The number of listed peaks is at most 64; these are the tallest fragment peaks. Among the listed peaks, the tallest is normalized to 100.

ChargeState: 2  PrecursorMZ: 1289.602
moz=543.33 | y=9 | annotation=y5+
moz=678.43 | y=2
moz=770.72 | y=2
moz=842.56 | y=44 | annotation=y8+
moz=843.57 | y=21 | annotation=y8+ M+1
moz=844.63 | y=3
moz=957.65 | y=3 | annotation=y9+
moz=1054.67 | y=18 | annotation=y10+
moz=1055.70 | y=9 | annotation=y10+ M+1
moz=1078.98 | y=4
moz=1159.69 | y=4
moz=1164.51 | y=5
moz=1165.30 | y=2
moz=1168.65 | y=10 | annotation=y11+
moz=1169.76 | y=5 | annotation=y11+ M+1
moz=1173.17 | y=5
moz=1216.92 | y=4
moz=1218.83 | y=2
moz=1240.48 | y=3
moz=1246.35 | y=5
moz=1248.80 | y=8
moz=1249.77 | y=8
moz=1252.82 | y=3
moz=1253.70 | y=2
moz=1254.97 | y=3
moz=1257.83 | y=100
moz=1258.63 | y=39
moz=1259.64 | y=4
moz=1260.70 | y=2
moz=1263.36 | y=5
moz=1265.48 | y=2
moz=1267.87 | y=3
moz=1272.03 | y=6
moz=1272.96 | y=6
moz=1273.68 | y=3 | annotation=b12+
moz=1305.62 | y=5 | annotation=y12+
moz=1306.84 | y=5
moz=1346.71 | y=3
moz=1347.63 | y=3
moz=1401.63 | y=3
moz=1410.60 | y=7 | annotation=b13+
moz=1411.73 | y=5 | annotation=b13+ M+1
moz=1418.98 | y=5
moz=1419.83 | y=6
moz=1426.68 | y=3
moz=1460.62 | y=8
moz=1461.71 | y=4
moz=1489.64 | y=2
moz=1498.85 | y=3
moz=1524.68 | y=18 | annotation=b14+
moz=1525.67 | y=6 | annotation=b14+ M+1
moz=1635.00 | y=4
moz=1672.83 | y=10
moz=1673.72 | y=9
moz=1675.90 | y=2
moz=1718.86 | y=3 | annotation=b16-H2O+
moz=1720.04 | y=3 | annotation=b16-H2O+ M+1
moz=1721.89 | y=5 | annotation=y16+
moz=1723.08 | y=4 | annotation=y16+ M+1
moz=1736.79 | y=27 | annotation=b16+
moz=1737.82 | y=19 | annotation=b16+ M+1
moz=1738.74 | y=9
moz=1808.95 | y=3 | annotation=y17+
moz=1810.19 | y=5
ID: SM[Oxidation]TSSFLSSSEIHNPDPTTPLGEK (confident)
Modifications: oxidation on M2
Molecular formula: C109H172N28O42S
Monoisotopic mass: 2577.1905 Da
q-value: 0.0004
Taxon: Mus musculus
Neutral mass: 2577.189 Da

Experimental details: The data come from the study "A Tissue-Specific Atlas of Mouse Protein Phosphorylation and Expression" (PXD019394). Sample organism: Mus musculus. Sample conditions: run type: fraction series; material: brain; extract: whole proteome, in-gel tryptic digest; fraction: 4. For digestion, trypsin was used. MS/MS on LTQ Orbitrap, fragmentation by CID. Fragment masses are of low resolution, good to about 0.5 m/z.